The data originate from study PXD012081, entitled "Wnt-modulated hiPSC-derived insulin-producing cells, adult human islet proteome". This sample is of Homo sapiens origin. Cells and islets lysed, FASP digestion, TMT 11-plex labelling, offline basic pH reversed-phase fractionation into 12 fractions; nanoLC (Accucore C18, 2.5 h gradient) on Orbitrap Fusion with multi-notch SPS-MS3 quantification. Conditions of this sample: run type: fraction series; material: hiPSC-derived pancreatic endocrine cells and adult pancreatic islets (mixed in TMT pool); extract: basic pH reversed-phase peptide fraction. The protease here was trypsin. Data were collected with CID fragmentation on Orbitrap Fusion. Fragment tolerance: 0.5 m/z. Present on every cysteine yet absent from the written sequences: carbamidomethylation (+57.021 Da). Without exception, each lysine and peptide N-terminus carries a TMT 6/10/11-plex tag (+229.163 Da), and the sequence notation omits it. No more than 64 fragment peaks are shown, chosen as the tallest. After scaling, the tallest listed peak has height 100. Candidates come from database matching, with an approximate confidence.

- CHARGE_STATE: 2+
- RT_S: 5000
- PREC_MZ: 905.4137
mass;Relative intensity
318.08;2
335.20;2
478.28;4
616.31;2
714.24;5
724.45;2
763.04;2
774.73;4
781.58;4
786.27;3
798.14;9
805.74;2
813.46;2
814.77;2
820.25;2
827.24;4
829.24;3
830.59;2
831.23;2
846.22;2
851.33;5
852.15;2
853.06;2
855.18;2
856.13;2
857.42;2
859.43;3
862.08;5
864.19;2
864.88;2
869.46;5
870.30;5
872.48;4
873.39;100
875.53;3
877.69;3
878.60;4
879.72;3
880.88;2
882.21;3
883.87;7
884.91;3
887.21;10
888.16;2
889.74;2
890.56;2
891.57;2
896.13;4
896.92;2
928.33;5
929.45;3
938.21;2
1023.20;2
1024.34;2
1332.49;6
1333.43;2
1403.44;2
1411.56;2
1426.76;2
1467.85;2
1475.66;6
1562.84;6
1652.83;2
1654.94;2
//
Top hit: LGSECM[Oxidation]YFLECR
Confidence: 0.90
PTMs: oxidation on M6; Molecular formula: C74[13C]4H121N18[15N]O24S3; Monoisotopic mass: 1808.8099 Da; Intensity explained: 10%; Bond coverage: 2 of 11; Source protein: E3 ubiquitin-protein ligase RNF14 (RNF14, Q9UBS8); Protein's organism: Homo sapiens; Order not shown by the fragments: L1-M6, Y7-E10, C11-R12
Ion assignments: 335.20 is y2, 869.46 is y6-H2O, 870.30 is y6-NH3, 887.21 is y6, 888.16 is y6 13C, 1475.66 is b10